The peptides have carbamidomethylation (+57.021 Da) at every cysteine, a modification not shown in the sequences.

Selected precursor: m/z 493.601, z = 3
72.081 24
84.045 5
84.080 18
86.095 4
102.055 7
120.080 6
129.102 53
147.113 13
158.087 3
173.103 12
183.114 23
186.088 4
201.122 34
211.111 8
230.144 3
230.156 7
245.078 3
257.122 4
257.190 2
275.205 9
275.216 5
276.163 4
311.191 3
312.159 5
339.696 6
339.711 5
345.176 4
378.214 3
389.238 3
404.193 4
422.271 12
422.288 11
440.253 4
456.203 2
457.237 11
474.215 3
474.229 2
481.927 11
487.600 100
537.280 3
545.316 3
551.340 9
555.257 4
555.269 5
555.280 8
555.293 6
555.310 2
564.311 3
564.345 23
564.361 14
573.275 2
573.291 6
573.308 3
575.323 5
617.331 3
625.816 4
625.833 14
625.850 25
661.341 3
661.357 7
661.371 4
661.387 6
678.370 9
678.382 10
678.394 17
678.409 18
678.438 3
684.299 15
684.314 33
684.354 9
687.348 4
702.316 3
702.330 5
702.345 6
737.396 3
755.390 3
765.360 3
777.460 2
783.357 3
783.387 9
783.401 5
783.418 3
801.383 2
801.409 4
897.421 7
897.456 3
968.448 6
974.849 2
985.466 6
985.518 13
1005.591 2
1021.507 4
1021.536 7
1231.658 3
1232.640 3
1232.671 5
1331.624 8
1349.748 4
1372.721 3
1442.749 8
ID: EVTKDEVNAAFKK
Estimated probability: 0.99
Elemental formula: C65H107N17O22
Monoisotopic mass: 1477.7777 Da
Matched intensity: 56%
Bond coverage: 11 of 12
Observed mass: 1477.781 Da
Fragment matches: prec-H2O^3 (487.600), y1-H2O (129.102), a2 (201.122), b6-H2O (684.314), imm. V (72.081), y5 (564.345), imm. K-NH3 (84.080), y6 (678.394), y11^2 (625.833), y1 (147.113), y3 (422.271), b7-H2O (783.387), y2 (275.205), b5-H2O (555.280), b2-H2O (211.111), b8-H2O (897.421), a1 (102.055), y9 (1021.536), b5 (573.291), imm. F (120.080), y6^2 (339.696), y11-H2O (1232.671), y10^2 (575.323), b3-H2O (312.159), b6 (702.330), imm. E-H2O (84.045), b7 (801.409), internal NA (186.088), b4-H2O (440.253), y6-NH3 (661.371), y12 (1349.748), internal TKD (345.176), internal NAAF (404.193), y7^2 (389.238), y11-NH3^2 (617.331), internal DE (245.078), y7 (777.460)

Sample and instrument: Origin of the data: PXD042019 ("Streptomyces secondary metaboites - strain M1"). Species sampled: Streptomyces globisporus. Recorded for this sample: strain: M1 (rhizosphere isolate); material: mycelium (intracellular proteins); time: 3 days; extract: tryptic/Lys-C peptides of TCA-precipitated protein. Proteins were cut into peptides with trypsin. Spectrometer: TripleTOF 5600.